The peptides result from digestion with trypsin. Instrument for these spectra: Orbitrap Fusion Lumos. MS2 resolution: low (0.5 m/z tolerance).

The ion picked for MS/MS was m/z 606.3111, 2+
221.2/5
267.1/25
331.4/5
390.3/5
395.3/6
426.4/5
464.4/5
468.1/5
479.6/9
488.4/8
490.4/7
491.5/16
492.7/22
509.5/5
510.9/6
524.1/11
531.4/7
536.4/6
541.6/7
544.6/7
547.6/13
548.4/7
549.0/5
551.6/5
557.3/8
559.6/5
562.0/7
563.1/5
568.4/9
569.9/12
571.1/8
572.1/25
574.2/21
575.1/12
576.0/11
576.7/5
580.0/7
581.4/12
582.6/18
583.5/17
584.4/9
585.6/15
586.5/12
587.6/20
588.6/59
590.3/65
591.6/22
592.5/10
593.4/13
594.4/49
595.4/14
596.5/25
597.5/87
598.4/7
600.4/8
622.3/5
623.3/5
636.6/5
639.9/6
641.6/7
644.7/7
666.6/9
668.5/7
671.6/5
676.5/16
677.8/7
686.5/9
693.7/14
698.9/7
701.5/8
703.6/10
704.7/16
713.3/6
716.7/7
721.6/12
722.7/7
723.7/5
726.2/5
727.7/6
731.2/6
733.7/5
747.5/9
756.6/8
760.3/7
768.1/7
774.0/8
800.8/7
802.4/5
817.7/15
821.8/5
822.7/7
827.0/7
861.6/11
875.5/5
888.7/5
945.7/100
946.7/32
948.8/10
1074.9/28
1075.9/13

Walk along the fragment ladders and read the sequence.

For precursor m/z 606.3111 and charge 2+: neutral mass 1210.608 Da.

y ladder as read from the C-terminus, with water plus a proton (19.018) as the base:
y 390.3: +371.3 = a gap, not read here
y 491.5: +101.2 = T
y 590.3: +98.8 = V
y 703.6: +113.3 = L/I
y 817.7: +114.1 = N
y 888.7: +71.0 = A
y 945.7: +57.0 = G
y 1074.9: +129.2 = E
The gap from the last y ion to the whole peptide (MH+) is 136.7, which corresponds to H

b series, reading in from the N-terminus, initial value a proton (1.007):
b2 267.1: +266.1 = possibly C + Y, or E + H
b 395.3: +128.2 = possibly K/Q, or A + G
b 509.5: +114.2 = N
b 721.6: +212.1 = possibly D + P, or L/I + V
b 822.7: +101.1 = T
Last b -> MH+ - H2O (whole peptide): 370.9 = a gap, not read here

So far the sequence reads HEGANLVT<371.3>, with masses in place of the unread parts. Leu and Ile weigh the same, so both are written L.

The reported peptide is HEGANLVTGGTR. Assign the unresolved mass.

The gap of 371.3 is GGTR, calculated 371.192.
Whole peptide: calculated 1210.605 Da, measured 1210.608.

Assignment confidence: secure
Interpreted peaks:
- 267.1: b2
- 390.3: y4
- 395.3: b4
- 491.5: y5
- 509.5: b5
- 590.3: y6
- 597.5: precursor-18^2
- 686.5: y7-17
- 703.6: y7
- 721.6: b7
- 722.7: b7 M+1
- 817.7: y8
- 822.7: b8
- 861.6: b9-18
- 888.7: y9
- 945.7: y10
- 946.7: y10 M+1
- 1074.9: y11
- 1075.9: y11 M+1